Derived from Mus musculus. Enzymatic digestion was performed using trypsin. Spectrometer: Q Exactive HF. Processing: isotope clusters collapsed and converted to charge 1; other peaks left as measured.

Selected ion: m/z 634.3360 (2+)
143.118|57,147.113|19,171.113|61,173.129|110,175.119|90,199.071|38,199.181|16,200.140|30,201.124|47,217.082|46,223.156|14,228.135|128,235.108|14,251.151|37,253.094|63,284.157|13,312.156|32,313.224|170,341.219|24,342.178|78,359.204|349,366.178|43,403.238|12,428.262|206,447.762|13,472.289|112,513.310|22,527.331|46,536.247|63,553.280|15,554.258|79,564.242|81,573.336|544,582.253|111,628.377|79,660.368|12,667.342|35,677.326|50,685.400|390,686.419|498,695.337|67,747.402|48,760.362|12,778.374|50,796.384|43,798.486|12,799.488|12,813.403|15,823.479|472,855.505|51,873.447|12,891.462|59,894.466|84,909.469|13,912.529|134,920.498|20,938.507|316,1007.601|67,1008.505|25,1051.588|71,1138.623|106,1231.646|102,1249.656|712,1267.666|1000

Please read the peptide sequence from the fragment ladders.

The precursor appears at m/z 634.3360 with charge 2+; its neutral mass is 1266.657 Da.

The y ions, taken from the C-terminus, build up from water plus a proton (19.018):
y1 175.119: +156.101 = R
y3 359.204: +184.085 = a gap that may be P + S (this step gives no order)
y4 472.289: +113.085 = L/I
y5 573.336: +101.047 = T
y6 686.419: +113.083 = L/I
y7 823.479: +137.060 = H
y8 938.507: +115.028 = D
y9 1051.588: +113.081 = L/I
y10 1138.623: +87.035 = S
Last y -> MH+ (whole peptide): 129.04 = E

b ions in order from the N-terminus, measured from a proton (1.007):
b2 217.082: +216.075 = a gap that may be C + L/I, or D + T, or E + S (this step gives no order)
b ion 582.253: +365.171 = an open gap
b ion 695.337: +113.084 = L/I
b ion 796.384: +101.047 = T
b ion 909.469: +113.085 = L/I
(MH+ - H2O) less the final b ion: 340.19 = an open gap

So far the sequence reads ESLDHLTL(184.085 Da)R, with masses in place of the unread parts. Read L as L or I.

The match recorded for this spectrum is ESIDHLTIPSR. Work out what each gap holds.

184.085: PS, 184.085 by calculation
Whole peptide: calculated 1266.657 Da, measured 1266.657.

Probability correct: 99%
Peak labels: {"173.129": "internal-SI-CO", "175.119": "y1", "199.071": "b2-H2O", "201.124": "internal-SI", "217.082": "b2", "223.156": "internal-HL-CO", "251.151": "internal-HL", "253.094": "internal-DH", "312.156": "b3-H2O", "342.178": "y3-NH3", "359.204": "y3", "366.178": "internal-IDH", "403.238": "y7-H2O++", "472.289": "y4", "554.258": "a5", "564.242": "b5-H2O", "573.336": "y5", "582.253": "b5", "667.342": "a6", "677.326": "b6-H2O", "686.419": "y6", "695.337": "b6", "778.374": "b7-H2O", "796.384": "b7", "823.479": "y7", "891.462": "b8-H2O", "909.469": "b8", "920.498": "y8-H2O", "938.507": "y8", "1051.588": "y9", "1138.623": "y10", "1267.666": "parent"}